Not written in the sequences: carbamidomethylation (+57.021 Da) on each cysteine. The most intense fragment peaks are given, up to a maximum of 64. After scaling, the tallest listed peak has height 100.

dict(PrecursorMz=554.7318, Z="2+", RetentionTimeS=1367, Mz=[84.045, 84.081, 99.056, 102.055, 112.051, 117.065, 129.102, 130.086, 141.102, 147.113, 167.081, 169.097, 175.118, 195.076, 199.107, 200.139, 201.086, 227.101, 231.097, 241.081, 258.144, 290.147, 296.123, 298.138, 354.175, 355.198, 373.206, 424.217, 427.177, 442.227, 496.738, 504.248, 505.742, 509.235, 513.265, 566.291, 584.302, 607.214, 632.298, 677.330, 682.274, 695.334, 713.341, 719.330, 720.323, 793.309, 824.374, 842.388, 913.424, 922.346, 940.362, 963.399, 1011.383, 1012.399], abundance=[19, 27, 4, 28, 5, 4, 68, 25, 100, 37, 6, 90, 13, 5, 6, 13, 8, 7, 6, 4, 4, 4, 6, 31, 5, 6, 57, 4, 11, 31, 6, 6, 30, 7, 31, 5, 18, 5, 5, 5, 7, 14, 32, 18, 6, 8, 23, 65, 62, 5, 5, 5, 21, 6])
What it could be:
1. PAEEAAS(ph)PEK (prob. 0.99)
Mods: phosphorylation on S7
Formula: C43H70N11O21P
Mass error: +0.5 ppm
Explained intensity: 81%
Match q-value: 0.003
Order not shown by the fragments: A5-S7, P8-E9
What each peak is: 141.102: a2 | 169.097: b2 | 129.102: y1-18 | 842.388: y8-98 | 913.424: y9-98 | 373.206: y3 | 147.113: y1 | 713.341: y7-98 | 513.265: y5-98 | 442.227: y4-98 | 298.138: b3 | 505.742: parent-98(2+) | 102.055: immonium E | 84.081: immonium K-17 | 130.086: y1-17 | 1011.383: y9 | 84.045: immonium E-18 | 584.302: y6-98 | 427.177: b4 | 201.086: int(AE) | 793.309: y7-18 | 682.274: y6 | 227.101: int(PE) | 199.107: int(PE-28) | 355.198: y3-18 | 940.362: y8 | 922.346: y8-18 | 258.144: y2-18

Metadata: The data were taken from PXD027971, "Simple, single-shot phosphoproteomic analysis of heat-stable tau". Organisms in this study: Macaca mulatta and Rattus norvegicus. Protease: trypsin. Analysis was carried out on Q Exactive.